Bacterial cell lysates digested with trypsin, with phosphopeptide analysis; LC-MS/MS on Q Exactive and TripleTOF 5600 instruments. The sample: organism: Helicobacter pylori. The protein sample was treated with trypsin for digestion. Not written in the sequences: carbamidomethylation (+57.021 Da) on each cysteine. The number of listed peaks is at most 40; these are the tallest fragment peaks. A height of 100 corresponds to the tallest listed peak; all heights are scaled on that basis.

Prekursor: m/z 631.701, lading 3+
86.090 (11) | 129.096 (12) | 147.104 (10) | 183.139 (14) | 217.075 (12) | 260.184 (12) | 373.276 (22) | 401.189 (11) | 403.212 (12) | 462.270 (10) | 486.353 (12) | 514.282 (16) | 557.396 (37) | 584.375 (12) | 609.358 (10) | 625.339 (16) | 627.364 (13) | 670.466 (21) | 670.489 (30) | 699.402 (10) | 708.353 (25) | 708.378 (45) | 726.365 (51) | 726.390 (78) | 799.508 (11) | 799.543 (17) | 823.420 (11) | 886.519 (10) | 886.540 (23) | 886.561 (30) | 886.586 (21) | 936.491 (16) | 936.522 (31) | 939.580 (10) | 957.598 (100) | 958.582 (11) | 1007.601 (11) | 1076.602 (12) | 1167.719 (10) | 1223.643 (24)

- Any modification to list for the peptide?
  Negative.

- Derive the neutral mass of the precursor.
  Taking the proton mass 1.00728 off the m/z and then multiplying by 3 gives 1892.081 Da.

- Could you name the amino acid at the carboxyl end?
  The residue is lysine (K).

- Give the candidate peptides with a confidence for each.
  KYGIYTPIASELALLLK [0.99]

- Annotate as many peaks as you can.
  373.276 [y3], 557.396 [y5], 670.489 [y6], 799.543 [y7], 886.561 [y8], 957.598 [y9], 1167.719 [y11], 584.375 [y11 2+], 462.270 [b4], 625.339 [b5], 726.390 [b6], 823.420 [b7], 936.522 [b8], 1223.643 [b11], 939.580 [y9-H2O], 708.378 [b6-H2O], 403.212 [b7-H2O 2+]